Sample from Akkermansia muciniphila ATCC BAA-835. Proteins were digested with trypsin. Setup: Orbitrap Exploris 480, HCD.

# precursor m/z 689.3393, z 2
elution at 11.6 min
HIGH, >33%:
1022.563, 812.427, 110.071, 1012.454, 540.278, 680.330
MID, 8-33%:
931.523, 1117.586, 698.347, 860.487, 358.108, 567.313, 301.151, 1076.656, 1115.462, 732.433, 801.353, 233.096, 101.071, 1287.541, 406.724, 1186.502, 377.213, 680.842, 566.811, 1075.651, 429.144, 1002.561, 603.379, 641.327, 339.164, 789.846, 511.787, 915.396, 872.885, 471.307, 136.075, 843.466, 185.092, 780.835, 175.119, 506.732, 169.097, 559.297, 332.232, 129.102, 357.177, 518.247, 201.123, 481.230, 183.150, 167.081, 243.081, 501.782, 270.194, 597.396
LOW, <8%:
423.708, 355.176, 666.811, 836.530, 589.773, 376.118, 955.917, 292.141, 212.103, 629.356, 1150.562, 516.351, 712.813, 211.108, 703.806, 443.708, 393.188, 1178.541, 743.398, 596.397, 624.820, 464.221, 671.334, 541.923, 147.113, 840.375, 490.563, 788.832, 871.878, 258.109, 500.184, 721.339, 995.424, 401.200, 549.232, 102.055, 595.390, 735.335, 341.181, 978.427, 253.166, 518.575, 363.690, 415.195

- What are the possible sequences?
  EMDAAQESALGKK (0.99)

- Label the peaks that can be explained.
  680.330 prec-18^2, 931.523 y9, 1117.586 y11, 860.487 y8, 358.108 b3-18, 732.433 y7, 233.096 a2, 101.071 immonium Q, 429.144 b4-18, 1002.561 y10, 603.379 y6, 843.466 y8-17, 559.297 y11^2, 332.232 y3, 129.102 y1-18, 243.081 b2-18, 501.782 y10^2, 376.118 b3, 516.351 y5, 624.820 y12^2, 147.113 y1, 258.109 int(DAA), 500.184 b5-18, 102.055 a1
Likely co-fragmented peptide: LRKCQNCGSSTPGHTACPNCGTYTTR [z=4] - 175.119 y1, 270.194 b2, 377.213 y3, 540.278 y4, 629.356 b5, 641.327 y5, 698.347 y6, 743.398 b6, 801.353 y7, 915.396 y8, 1012.454 y9, 1115.462 y10, 1178.541 b11, 1186.502 y11, 1287.541 y12